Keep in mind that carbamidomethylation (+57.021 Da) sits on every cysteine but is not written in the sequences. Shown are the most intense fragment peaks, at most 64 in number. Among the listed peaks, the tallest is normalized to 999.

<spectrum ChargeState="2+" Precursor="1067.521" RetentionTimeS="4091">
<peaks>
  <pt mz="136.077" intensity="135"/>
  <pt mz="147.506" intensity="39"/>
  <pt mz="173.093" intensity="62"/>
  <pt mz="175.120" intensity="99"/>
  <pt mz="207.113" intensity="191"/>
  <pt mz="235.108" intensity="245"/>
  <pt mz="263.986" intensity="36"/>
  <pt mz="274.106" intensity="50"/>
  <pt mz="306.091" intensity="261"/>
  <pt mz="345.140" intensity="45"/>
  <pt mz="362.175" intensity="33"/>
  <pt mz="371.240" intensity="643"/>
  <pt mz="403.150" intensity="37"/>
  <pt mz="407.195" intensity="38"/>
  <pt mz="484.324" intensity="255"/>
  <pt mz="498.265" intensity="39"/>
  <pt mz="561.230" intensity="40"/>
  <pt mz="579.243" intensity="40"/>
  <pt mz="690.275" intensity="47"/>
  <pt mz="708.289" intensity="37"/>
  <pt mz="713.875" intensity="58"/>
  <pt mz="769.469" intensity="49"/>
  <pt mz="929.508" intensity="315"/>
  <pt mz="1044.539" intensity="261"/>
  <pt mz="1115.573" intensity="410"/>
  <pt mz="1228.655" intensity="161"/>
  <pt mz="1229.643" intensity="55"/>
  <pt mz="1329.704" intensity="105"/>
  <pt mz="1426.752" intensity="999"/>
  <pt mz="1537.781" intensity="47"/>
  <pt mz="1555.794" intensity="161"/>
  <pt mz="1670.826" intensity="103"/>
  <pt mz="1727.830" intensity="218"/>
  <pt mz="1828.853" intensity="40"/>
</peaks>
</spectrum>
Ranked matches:
1. AYATGDEPTLADCWVLPVR	99%
PTMs: only the fixed ones; Theoretical neutral mass: 2133.0201 Da; Cleavages seen: 14 of 18; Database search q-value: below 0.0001; Source protein: Glutathione S-transferase family protein (BruAb1_0852, Q57DR6); Taxon: Brucella abortus; Observed mass: 2133.027 Da; Residues whose order the peaks leave open: A1-Y2, A3-T4, W14-V15, P17-V18
Explained peaks:
* 136.077 = imm(Y)
* 173.093 = internal-AT
* 175.120 = y1
* 207.113 = a2
* 235.108 = b2
* 274.106 = internal-TGD
* 345.140 = internal-ATGD
* 371.240 = y3
* 403.150 = internal-TGDE
* 407.195 = b4
* 484.324 = y4
* 561.230 = b6-H2O
* 579.243 = b6
* 690.275 = b7-H2O
* 708.289 = b7
* 713.875 = y12²⁺
* 769.469 = y6
* 929.508 = y7
* 1044.539 = y8
* 1115.573 = y9
* 1228.655 = y10
* 1329.704 = y11
* 1426.752 = y12
* 1537.781 = y13-H2O
* 1555.794 = y13
* 1670.826 = y14
* 1727.830 = y15

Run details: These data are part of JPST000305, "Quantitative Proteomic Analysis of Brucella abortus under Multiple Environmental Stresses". organism=Brucella abortus. Sample details: strain: 104-M; material: cells. Enzyme: trypsin. Data were collected on Q Exactive.